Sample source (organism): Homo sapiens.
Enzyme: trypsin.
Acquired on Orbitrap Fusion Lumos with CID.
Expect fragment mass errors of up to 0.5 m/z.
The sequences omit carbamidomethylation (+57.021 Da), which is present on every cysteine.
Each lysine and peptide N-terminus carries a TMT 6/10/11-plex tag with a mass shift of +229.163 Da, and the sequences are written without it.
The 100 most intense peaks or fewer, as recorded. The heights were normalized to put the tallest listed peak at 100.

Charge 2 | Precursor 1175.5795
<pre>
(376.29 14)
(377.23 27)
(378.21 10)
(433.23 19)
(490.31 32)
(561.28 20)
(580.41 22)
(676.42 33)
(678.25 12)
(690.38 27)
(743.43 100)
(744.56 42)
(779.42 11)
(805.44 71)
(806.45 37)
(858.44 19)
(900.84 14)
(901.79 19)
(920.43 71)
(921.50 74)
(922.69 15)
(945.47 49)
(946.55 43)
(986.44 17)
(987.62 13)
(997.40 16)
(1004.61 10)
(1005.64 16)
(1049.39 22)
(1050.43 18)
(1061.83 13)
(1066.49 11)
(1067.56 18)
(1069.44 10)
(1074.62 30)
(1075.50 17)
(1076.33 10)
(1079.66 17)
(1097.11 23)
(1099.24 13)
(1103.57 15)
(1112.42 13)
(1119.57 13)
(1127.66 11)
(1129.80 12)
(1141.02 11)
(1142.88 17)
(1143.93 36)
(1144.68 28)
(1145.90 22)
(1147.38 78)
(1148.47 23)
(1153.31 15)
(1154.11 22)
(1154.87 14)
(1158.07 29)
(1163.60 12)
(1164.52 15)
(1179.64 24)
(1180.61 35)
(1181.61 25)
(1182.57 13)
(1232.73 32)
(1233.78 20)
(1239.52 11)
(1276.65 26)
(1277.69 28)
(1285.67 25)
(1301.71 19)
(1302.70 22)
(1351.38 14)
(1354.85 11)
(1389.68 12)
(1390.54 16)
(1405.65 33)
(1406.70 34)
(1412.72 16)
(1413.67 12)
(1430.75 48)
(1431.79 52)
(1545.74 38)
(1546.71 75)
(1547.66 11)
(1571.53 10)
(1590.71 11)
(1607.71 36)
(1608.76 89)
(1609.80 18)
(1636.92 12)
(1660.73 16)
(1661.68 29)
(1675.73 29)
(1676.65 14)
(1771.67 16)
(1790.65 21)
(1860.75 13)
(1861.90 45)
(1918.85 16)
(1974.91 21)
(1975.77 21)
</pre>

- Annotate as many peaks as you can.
  376.29 y1+ +K, 433.23 y2+ +G, 580.41 y3+ +F, 743.43 y4+ +Y, 858.44 y5+ +D, 945.47 y6+ +S, 1074.62 y7+ +E, 1301.71 y9+ +NL, 1430.75 y10+ +E, 1545.74 y11+ +D, 1660.73 y12+ +D, 1860.75 y14+ +AE, 377.23 b1+ +F, 490.31 b2+ +I, 561.28 b3+ +A, 690.38 b4+ +E, 805.44 b5+ +D, 920.43 b6+ +D, 1049.39 b7+ +E, 1163.60 b8+ +N, 1276.65 b9+ +L, 1405.65 b10+ +E, 1607.71 b12+ +SD, 1974.91 b15+ +YFG, 1412.72 y10-H2O+, 1590.71 b12-NH3+, 744.56 y4+ isotope, 806.45 b5+ isotope, 1050.43 b7+ isotope, 1075.50 y7+ isotope, 1406.70 b10+ isotope, 1431.79 y10+ isotope, 1975.77 b15+ isotope

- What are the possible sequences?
  FIAEDDENLESDYFGK (confidence 99%)